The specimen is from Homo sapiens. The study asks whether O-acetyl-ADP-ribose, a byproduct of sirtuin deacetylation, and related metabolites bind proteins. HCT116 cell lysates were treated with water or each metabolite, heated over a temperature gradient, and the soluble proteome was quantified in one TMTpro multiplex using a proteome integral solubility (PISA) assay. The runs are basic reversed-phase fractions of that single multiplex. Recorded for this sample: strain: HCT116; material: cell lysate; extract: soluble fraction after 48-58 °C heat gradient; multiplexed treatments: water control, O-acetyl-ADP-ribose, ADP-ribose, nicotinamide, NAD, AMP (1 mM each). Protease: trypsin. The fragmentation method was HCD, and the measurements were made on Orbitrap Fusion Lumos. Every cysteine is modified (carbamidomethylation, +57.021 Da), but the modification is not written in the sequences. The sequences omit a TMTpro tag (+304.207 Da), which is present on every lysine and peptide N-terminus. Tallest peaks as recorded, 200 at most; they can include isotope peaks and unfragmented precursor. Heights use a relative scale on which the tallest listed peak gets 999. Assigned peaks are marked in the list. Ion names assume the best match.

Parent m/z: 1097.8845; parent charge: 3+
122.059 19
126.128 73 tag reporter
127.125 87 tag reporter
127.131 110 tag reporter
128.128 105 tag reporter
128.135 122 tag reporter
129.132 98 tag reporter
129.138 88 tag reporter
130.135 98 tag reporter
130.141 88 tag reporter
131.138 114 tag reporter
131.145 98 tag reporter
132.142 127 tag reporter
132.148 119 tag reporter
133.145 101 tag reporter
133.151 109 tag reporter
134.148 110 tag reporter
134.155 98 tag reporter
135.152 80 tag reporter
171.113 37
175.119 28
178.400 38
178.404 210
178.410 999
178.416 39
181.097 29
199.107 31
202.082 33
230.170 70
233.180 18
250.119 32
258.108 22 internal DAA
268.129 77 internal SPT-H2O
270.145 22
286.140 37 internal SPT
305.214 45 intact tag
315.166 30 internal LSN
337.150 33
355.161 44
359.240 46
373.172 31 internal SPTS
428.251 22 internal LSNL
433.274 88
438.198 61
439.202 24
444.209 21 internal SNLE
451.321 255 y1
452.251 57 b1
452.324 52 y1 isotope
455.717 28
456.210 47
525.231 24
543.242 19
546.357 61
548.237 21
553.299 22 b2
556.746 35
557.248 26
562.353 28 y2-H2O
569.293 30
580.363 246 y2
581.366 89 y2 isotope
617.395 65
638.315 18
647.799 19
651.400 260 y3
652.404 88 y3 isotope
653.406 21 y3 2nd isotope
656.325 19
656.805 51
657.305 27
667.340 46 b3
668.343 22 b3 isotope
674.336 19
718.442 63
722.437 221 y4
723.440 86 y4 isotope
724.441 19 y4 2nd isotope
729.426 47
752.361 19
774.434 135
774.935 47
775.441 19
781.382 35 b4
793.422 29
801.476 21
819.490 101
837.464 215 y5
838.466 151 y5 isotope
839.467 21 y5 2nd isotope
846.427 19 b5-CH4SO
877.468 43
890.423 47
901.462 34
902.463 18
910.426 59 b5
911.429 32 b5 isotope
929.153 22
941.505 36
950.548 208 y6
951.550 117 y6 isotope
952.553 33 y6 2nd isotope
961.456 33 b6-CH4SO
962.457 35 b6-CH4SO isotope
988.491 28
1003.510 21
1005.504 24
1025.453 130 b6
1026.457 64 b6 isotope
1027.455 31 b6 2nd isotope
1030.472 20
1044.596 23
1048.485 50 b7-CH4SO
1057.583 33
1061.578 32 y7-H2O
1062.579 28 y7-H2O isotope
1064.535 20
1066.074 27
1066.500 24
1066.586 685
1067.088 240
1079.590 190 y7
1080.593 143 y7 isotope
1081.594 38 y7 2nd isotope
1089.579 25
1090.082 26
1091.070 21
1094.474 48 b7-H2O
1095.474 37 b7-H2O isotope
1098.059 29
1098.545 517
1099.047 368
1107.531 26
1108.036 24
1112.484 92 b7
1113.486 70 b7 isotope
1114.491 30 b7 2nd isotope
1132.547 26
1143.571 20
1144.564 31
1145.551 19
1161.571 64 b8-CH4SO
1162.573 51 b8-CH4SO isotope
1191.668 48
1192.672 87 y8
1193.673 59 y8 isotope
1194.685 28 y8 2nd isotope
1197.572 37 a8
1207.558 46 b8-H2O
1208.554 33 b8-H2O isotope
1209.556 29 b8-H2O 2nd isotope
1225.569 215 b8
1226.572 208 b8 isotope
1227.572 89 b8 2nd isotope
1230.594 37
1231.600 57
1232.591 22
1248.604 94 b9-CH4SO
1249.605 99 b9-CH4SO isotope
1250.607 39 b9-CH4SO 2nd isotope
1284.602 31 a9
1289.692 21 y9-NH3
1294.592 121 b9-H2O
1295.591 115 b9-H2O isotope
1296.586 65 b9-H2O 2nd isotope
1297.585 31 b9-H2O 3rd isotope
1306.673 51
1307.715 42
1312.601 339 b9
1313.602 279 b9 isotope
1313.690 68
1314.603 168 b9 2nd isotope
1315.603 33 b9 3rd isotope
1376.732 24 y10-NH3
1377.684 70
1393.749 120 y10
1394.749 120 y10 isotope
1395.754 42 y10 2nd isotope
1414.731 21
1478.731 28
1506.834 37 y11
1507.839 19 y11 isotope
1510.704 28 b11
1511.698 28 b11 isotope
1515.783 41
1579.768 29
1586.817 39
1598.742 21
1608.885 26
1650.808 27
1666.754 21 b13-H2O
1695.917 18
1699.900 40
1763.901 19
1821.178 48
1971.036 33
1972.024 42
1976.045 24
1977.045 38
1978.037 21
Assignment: M[Oxidation]TNNEDSLSPTSSTLSNLELDAAEK
P(correct): 0.99
Not ruled out: none found
Mods: oxidation on M1; Chemical formula: C124[13C]14H229N31[15N]4O54S; Error: -0.1 ppm; Backbone bonds with an ion: 20 of 24; Source protein: Myocardin-related transcription factor B (MRTFB, Q9ULH7); Location: 535-559; Stretches of unproven order: P10-T11, S12-T14, S16-N17